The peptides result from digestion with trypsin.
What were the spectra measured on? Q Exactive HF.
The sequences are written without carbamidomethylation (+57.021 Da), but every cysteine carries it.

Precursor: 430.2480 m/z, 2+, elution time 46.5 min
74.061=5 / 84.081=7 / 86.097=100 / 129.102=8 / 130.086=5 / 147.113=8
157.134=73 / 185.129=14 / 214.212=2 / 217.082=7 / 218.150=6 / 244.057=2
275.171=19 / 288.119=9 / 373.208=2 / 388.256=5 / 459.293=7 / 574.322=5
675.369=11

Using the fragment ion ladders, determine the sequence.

Given a precursor m/z of 430.2480 and a charge of 2+, the neutral mass equals 858.481 Da.

The y series goes from the C-terminus, and its starting value is water plus a proton (19.018):
y1 147.113: +128.095 = K
y2 218.150: +71.037 = A
y3 275.171: +57.021 = G
y4 388.256: +113.085 = L/I
y5 459.293: +71.037 = A
y6 574.322: +115.029 = D
y7 675.369: +101.047 = T
Last y -> MH+ (whole peptide): 184.12 = possibly A + L/I (order not shown)

Result: <gap 184.12>TDALGAK, incomplete where a mass is shown. I and L are not distinguished.

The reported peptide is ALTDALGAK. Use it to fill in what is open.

184.12 Da is AL, whose residues add up to 184.121.
Calculated mass 858.481 Da; observed 858.481 Da.

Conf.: almost certain
Annotation: {"imm(T)": 74.06, "imm(K-NH3)": 84.08, "imm(L/I)": 86.10, "y1-H2O": 129.10, "y1-NH3": 130.09, "y1": 147.11, "a2": 157.13, "b2": 185.13, "internal-TD": 217.08, "y2": 218.15, "y3": 275.17, "internal-TDA": 288.12, "y4": 388.26, "y5": 459.29, "y6": 574.32, "y7": 675.37}